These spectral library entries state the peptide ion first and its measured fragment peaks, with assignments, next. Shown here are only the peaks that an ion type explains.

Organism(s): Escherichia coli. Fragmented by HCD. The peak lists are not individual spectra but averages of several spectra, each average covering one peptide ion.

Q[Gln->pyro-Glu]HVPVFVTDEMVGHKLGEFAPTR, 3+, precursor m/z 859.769
201.125 (2%) (internal VT);
221.105 (13%) (a2);
249.100 (100%) (b2);
320.174 (11%) (a3);
344.196 (16%) (internal PVF);
348.169 (40%) (b3);
356.196 (1%) (y3-17);
373.222 (6%) (y3);
444.262 (4%) (y4);
445.221 (7%) (b4);
516.296 (4%) (a5);
544.294 (6%) (b5);
591.329 (5%) (y5);
606.831 (2%) (y11(2+));
656.364 (2%) (y12(2+));
659.346 (5%) (internal PVFVTD);
691.360 (2%) (b6);
720.371 (2%) (y6);
721.887 (2%) (y13(2+));
744.055 (4%) (y20(3+));
777.396 (11%) (y7);
786.409 (5%) (y14(2+));
843.922 (3%) (y15(2+));
890.479 (11%) (y8);
894.447 (12%) (y16(2+));
943.982 (11%) (y17(2+));
1008.512 (2%) (y18-18(2+));
1017.516 (25%) (y18(2+));
1067.050 (6%) (y19(2+));
1106.574 (4%) (y20-18(2+));
1115.582 (68%) (y20(2+));
1155.635 (5%) (y10);
1165.118 (3%) (y21(2+));
1212.654 (16%) (y11);
1311.728 (6%) (y12);
1442.769 (4%) (y13);
1571.814 (3%) (y14);
1686.837 (3%) (y15);
1787.893 (6%) (y16)
Confidence: firm, 99%

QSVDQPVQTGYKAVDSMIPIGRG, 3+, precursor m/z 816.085
169.133 (12%) (internal PV-28);
188.102 (11%) (a2);
197.128 (9%) (internal PV);
198.087 (14%) (b2-18);
199.071 (6%) (b2-17);
215.102 (7%) (internal VD);
216.098 (22%) (b2);
232.141 (9%) (y2);
244.092 (22%) (internal DQ);
297.156 (19%) (b3-18);
298.138 (13%) (b3-17);
315.166 (12%) (b3);
343.161 (7%) (internal VDQ);
412.181 (24%) (b4-18);
413.166 (31%) (b4-17);
430.193 (20%) (b4);
540.240 (23%) (b5-18);
541.229 (13%) (b5-17);
558.249 (7%) (b5);
622.344 (10%) (y12(2+));
732.387 (9%) (y14(2+));
736.362 (7%) (b7-18);
782.911 (17%) (y15(2+));
810.082 (28%) (precursor-18(3+));
837.935 (9%) (y16-18(2+));
838.429 (26%) (y16-17(2+));
846.940 (14%) (y16(2+));
896.474 (10%) (y17(2+));
935.995 (7%) (y18-18(2+));
936.493 (12%) (y18-17(2+));
945.000 (100%) (y18(2+));
1000.026 (11%) (y19-18(2+));
1000.520 (26%) (y19-17(2+));
1022.490 (7%) (b10-18);
1066.545 (13%) (y20(2+));
1116.077 (7%) (y21(2+));
1116.572 (16%) (y21(2+) 13C);
1185.556 (7%) (b11-18);
1243.683 (18%) (y12);
1406.745 (7%) (y13);
1463.766 (18%) (y14);
1564.814 (17%) (y15);
1692.869 (7%) (y16)
Confidence: firm, 99%

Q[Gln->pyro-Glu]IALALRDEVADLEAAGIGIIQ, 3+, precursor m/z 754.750
197.128 (3%) (a2);
201.087 (2%) (internal EA);
228.134 (6%) (internal GIG);
242.150 (3%) (y2-18);
243.134 (14%) (y2-17);
260.160 (45%) (y2);
286.139 (3%) (internal VAD);
296.160 (6%) (b3);
299.171 (7%) (internal AGIG);
314.170 (3%) (internal LEA);
358.160 (8%) (internal DLE);
381.249 (12%) (a4);
409.244 (20%) (b4);
412.255 (8%) (y4-18);
430.266 (4%) (y4);
480.280 (17%) (b5);
497.272 (3%) (b9(2+));
546.806 (12%) (b10(2+));
582.323 (5%) (b11(2+));
593.365 (5%) (b6);
600.372 (6%) (y6);
639.838 (9%) (b12(2+));
671.412 (3%) (y7);
696.380 (13%) (b13(2+));
749.466 (5%) (b7);
751.896 (2%) (b14-18(2+));
760.901 (12%) (b14(2+));
796.419 (9%) (b15(2+));
831.938 (3%) (b16(2+));
864.493 (3%) (b8);
965.539 (3%) (a9);
993.535 (35%) (b9);
1092.604 (35%) (b10);
1135.645 (3%) (a11);
1163.641 (26%) (b11);
1278.668 (100%) (b12);
1391.753 (15%) (b13);
1520.795 (9%) (b14);
1591.833 (5%) (b15);
1662.871 (3%) (b16);
1719.892 (8%) (b17);
1889.998 (3%) (b19)
Confidence: firm, 99%